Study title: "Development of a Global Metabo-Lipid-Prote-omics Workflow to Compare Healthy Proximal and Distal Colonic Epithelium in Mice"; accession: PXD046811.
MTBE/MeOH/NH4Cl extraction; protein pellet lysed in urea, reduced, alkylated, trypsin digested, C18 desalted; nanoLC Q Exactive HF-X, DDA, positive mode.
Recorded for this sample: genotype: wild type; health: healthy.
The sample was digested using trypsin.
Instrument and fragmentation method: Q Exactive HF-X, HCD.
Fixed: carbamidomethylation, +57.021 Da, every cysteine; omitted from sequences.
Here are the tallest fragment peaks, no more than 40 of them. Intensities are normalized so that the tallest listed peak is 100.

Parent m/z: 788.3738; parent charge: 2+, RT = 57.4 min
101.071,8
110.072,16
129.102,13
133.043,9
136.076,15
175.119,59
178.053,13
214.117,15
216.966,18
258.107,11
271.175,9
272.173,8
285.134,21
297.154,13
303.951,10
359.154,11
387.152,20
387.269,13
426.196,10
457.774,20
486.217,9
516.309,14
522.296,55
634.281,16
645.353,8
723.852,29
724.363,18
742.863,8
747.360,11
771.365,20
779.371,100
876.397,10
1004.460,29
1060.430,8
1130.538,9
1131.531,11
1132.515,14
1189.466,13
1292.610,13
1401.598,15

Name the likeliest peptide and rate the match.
{"EQCDERIEEVIR": "very strong"}

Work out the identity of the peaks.
779.37 parent-H2O²⁺
175.12 y1
522.30 y8²⁺
723.85 y11²⁺
457.77 y7²⁺
516.31 y4
387.27 y3
1189.47 b9
258.11 b2
133.04 C(cam) immonium
271.18 y2-NH3
1060.43 b8
645.35 y5
101.07 Q immonium

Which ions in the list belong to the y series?
y1, y3, y4, y5, y7, y8 and y11.

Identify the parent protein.
Golgi membrane protein 1 (Golm1, Q91XA2), residues 168 to 179.

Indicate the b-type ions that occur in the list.
b2, b8 and b9.